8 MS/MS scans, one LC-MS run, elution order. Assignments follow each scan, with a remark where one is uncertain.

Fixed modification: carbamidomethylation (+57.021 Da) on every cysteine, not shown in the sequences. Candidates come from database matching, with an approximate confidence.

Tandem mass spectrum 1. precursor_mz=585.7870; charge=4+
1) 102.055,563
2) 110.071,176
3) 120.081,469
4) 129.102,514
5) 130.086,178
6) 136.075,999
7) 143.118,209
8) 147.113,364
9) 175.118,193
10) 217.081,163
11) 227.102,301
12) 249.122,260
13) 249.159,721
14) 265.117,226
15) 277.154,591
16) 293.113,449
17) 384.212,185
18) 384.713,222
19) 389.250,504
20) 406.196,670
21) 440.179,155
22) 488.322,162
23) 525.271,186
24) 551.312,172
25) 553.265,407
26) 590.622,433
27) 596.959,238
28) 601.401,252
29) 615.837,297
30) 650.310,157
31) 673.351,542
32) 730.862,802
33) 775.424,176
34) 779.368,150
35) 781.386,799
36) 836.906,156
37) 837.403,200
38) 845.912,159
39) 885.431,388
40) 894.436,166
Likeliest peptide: IYEFPETDDEEEN(deam)KLVKKI, 90%
Chemical formula: C105H162N22O38
Monoisotopic mass: 2339.1420 Da
Matched intensity: 70%
Protein: Septin-7 (SEPTIN7, Q16181)
Observed mass: 2339.119 Da
Order not fixed by the main ion series: I1-Y2, E10-I19
Fragment assignments: 615.837 is y10^2+; 673.351 is y11^2+; 730.862 is y12^2+; 781.386 is y13^2+; 845.912 is y14^2+; 894.436 is y15^2+; 277.154 is b2; 406.196 is b3; 553.265 is b4; 650.310 is b5; 779.368 is b6; 836.906 is y14-H2O^2+; 837.403 is y14-NH3^2+; 885.431 is y15-H2O^2+; 249.159 is a2; 525.271 is a4; 217.081 is internal TD; 227.102 is internal PE; 265.117 is internal YE-CO; 293.113 is internal YE; 440.179 is internal YEF; 102.055 is E immonium; 120.081 is F immonium; 136.075 is Y immonium

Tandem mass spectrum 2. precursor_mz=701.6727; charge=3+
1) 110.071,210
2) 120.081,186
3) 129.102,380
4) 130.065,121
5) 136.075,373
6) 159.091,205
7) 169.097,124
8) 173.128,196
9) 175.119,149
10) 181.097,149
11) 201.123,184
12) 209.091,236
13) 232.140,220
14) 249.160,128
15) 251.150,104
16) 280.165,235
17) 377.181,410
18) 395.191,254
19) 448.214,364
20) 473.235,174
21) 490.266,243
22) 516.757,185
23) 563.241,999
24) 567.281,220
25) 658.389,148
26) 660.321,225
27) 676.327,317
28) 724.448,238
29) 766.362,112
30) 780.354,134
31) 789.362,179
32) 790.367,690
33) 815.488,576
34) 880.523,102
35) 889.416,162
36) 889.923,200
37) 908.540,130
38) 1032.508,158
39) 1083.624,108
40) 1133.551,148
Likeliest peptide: EPVSLEEWTKN(deam)IDSEGRI, 60%
Observed mass: 2101.996 Da
Fragment assignments: 676.327 is y6; 660.321 is y11^2+; 789.362 is y13^2+; 889.416 is y15^2+; 209.091 is b2-H2O; 395.191 is b4-H2O; 766.362 is b7-H2O; 159.091 is W immonium; 889.923 is y15^2+ M+1

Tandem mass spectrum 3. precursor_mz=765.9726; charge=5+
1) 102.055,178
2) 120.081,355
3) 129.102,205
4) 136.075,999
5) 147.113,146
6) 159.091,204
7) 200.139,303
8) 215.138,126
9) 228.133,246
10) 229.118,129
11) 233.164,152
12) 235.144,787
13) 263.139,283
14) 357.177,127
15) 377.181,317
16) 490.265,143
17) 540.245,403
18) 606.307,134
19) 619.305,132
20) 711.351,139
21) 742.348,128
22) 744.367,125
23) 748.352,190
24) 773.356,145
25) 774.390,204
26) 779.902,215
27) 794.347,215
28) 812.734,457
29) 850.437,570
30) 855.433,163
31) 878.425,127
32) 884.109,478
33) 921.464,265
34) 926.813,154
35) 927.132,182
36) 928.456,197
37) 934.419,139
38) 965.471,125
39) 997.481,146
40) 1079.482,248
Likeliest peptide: YVNLEEADNQTLDSYRNEIAYLN(deam)KLQQHSDKI, 35% or YVNLEEADNQTLDSYRN(deam)EIAYLNKLQQHSDKI, 20% or YVNLEEADN(deam)QTLDSYRNEIAYLNKLQQHSDKI, 15% or YVNLEEADNQ(deam)TLDSYRNEIAYLNKLQQHSDKI, 10%
Observed mass: 3824.827 Da
Fragment assignments for the first candidate: 855.433 is y7; 779.902 is y13^2+; 774.390 is y19^3+; 812.734 is y20^3+; 850.437 is y21^3+; 884.109 is y22^3+; 926.813 is y23^3+; 263.139 is b2; 377.181 is b3; 490.265 is b4; 619.305 is b5; 748.352 is b6; 934.419 is b8; 235.144 is a2; 200.139 is internal NL-CO; 215.138 is internal TL; 228.133 is internal NL; 229.118 is internal LD; 357.177 is internal NLE; 102.055 is E immonium; 136.075 is Y immonium

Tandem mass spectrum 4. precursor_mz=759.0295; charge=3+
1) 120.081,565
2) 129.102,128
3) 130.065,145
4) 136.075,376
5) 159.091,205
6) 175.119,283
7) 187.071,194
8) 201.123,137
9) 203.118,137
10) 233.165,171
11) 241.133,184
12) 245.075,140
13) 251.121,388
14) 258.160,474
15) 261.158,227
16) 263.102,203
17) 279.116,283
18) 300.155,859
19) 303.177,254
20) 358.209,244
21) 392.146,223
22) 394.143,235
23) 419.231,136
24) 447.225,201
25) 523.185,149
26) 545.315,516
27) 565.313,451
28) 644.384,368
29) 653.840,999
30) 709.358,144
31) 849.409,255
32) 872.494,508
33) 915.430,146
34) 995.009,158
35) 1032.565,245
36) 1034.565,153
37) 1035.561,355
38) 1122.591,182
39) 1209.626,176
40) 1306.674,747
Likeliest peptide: ADIFMFDEPSSYLDVKQ(deam)RL, 85%
Chemical formula: C103H155N23O33S
Monoisotopic mass: 2274.0878 Da
Matched intensity: 29%
Protein: ATP-binding cassette sub-family E member 1 (ABCE1, P61221)
Observed mass: 2274.067 Da
Order not fixed by the main ion series: A1-D2, F6-P9, S10-L19
Fragment assignments: 1209.626 is y10; 849.409 is y14^2+; 187.071 is b2; 300.155 is b3; 447.225 is b4; 709.358 is y12-H2O^2+; 419.231 is a4; 392.146 is internal FDE; 394.143 is internal MFD; 523.185 is internal MFDE; 120.081 is F immonium; 136.075 is Y immonium

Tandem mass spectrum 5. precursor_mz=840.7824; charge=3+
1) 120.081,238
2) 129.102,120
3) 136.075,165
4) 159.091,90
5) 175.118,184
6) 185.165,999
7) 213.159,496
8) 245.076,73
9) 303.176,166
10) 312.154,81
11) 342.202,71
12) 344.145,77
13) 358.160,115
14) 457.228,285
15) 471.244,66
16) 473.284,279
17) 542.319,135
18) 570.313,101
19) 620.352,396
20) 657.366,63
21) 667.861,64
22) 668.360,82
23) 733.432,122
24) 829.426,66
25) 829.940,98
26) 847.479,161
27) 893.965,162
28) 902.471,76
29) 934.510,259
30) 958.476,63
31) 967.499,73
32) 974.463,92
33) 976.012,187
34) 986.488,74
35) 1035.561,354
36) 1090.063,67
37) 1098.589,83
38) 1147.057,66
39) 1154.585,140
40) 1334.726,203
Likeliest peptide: LVEDIFQQNVGKTSN(deam)IFGLQRI, 80%
Observed mass: 2519.325 Da
Fragment assignments: 733.432 is y6; 1334.726 is y12; 667.861 is y12^2+; 902.471 is y16^2+; 976.012 is y17^2+; 1090.063 is y19^2+; 1154.585 is y20^2+; 213.159 is b2; 342.202 is b3; 457.228 is b4; 570.313 is b5; 829.940 is y15-NH3^2+; 893.965 is y16-NH3^2+; 967.499 is y17-NH3^2+; 185.165 is a2; 542.319 is a5; 245.076 is internal ED; 344.145 is internal VED; 358.160 is internal EDI; 120.081 is F immonium; 668.360 is y12^2+ M+1

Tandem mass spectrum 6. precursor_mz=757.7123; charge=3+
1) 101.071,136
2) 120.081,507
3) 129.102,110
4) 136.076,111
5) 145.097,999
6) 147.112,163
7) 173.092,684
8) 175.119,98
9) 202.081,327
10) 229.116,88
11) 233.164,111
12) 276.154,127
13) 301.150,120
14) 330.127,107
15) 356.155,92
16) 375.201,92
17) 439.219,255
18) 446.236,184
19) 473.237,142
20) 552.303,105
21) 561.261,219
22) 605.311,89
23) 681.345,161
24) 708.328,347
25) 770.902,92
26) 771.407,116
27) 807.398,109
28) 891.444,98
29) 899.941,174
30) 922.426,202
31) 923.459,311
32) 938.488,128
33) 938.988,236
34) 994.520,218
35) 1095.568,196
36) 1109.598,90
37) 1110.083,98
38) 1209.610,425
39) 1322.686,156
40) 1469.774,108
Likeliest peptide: TASNVEEAFIN(deam)TAKEIYEKI, 90%
Chemical formula: C101H159N23O36
Monoisotopic mass: 2270.1318 Da
Matched intensity: 49%
Protein: Ras-related protein Rab-2A (RAB2A, P61019)
Observed mass: 2270.115 Da
Order not fixed by the main ion series: T1-A2, S3-V5, F9-I10, N11-I16, Y17-I20
Fragment assignments: 552.303 is y4; 1209.610 is y10; 605.311 is y10^2+; 1469.774 is y12; 770.902 is y13^2+; 899.941 is y15^2+; 173.092 is b2; 473.237 is b5; 891.444 is y15-NH3^2+; 356.155 is b4-H2O; 145.097 is a2; 301.150 is internal SNV; 330.127 is internal EEA; 120.081 is F immonium; 136.076 is Y immonium; 771.407 is y13^2+ M+1

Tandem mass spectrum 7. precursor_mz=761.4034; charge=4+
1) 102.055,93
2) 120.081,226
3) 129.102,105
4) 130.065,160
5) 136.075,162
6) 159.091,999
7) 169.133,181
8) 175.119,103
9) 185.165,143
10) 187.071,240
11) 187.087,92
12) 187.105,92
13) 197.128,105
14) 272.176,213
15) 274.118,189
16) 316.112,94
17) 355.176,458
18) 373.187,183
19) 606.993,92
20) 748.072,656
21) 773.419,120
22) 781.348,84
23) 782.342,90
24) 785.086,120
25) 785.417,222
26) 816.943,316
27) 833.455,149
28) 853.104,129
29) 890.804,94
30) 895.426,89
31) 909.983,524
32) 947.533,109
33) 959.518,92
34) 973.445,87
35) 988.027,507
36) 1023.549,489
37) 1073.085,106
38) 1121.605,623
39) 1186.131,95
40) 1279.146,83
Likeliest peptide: VSWLGEEPVAGVWSEKGQ(deam)VEVFALRRL, 90%
Chemical formula: C140H216N36O40
Monoisotopic mass: 3041.5975 Da
Matched intensity: 74%
Protein: Glutamate-rich WD repeat-containing protein 1 (GRWD1, Q9BQ67)
Observed mass: 3041.584 Da
Order not fixed by the main ion series: V1-S2, G5-E6, S14-L27
Fragment assignments: 816.943 is y14^2+; 909.983 is y15^2+; 606.993 is y15^3+; 959.518 is y16^2+; 988.027 is y17^2+; 1023.549 is y18^2+; 1073.085 is y19^2+; 1121.605 is y20^2+; 748.072 is y20^3+; 1186.131 is y21^2+; 1279.146 is y23^2+; 853.104 is y23^3+; 890.804 is y24^3+; 187.105 is b2; 373.187 is b3; 355.176 is b3-H2O; 169.133 is internal PV-CO; 187.071 is internal GE; 197.128 is internal PV; 316.112 is internal GEE; 102.055 is E immonium; 120.081 is F immonium; 159.091 is W immonium

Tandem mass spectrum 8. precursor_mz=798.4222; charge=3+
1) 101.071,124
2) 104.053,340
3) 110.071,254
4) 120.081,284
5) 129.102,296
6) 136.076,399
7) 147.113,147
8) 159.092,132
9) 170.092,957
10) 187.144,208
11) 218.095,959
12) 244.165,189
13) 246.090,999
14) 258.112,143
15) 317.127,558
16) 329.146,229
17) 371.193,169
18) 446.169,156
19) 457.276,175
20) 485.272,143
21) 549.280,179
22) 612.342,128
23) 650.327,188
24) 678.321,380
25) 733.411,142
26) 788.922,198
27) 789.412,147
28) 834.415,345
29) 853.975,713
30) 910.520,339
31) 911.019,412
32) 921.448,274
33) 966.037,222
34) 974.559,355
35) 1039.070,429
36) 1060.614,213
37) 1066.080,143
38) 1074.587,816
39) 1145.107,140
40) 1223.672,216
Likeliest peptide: NMAEQIIQEIYSQ(deam)IQSKKKI, 55% or NMAEQIIQEIYSQIQ(deam)SKKKI, 30%
Protein: Transketolase (TKT, P29401)
Observed mass: 2392.245 Da
Fragment assignments for the first candidate: 1060.614 is y9; 1223.672 is y10; 612.342 is y10^2+; 733.411 is y12^2+; 853.975 is y14^2+; 910.520 is y15^2+; 974.559 is y16^2+; 1039.070 is y17^2+; 1074.587 is y18^2+; 246.090 is b2; 317.127 is b3; 446.169 is b4; 788.922 is y13-NH3^2+; 966.037 is y16-NH3^2+; 1066.080 is y18-NH3^2+; 218.095 is a2; 457.276 is internal IQSK; 101.071 is Q immonium; 104.053 is M immonium; 136.076 is Y immonium; 911.019 is y15^2+ M+1

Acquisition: Sample: Homo sapiens. Experimental condition: extract: K-GG peptide immunoprecipitation; dose: 15 mg protein input. MS2 fragmentation method: HCD.